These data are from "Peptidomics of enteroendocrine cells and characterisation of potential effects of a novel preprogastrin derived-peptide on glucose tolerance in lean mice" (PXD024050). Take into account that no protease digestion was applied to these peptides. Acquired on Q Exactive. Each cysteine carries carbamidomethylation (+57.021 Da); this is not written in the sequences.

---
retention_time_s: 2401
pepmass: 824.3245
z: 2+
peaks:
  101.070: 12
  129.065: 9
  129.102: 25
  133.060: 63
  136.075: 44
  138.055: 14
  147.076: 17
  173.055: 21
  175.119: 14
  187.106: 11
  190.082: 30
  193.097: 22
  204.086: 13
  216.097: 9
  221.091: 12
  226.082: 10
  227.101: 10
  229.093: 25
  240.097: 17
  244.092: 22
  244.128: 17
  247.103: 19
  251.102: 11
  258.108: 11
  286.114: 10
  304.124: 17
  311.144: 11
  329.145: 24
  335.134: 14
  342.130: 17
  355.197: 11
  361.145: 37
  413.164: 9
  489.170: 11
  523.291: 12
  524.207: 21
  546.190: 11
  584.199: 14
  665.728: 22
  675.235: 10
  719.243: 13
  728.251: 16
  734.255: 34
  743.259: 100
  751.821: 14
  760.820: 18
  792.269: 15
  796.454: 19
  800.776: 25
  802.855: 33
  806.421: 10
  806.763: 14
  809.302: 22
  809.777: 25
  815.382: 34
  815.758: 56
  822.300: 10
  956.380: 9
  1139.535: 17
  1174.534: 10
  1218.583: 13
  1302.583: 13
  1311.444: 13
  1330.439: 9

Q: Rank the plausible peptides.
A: GYNEGGNFGGGNYGGGGN (99%)

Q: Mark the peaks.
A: 133.06 is y1, 136.08 is imm(Y), 361.15 is y5, 190.08 is y2, 229.09 is y3-H2O, 244.09 is int(EGG), 193.10 is a2, 173.06 is y2-NH3, 524.21 is y6, 247.10 is y3, 304.12 is y4, 335.13 is b3, 221.09 is b2, 286.11 is y4-H2O, 226.08 is int(EGG-H2O), 675.24 is b7-NH3, 822.30 is b8-NH3, 956.38 is y11

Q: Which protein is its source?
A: Heterogeneous nuclear ribonucleoprotein A3 (Hnrnpa3, Q8BG05), residues 312 to 329 (not unique: other genes encoding it, 1).

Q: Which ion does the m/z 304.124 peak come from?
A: The ion observed at m/z 304.124 is y4. It represents the last 4 residues (GGGN), charge 1+.

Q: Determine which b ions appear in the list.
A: b2 and b3.

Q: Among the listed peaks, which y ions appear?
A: y1, y2, y3, y4, y5, y6 and y11.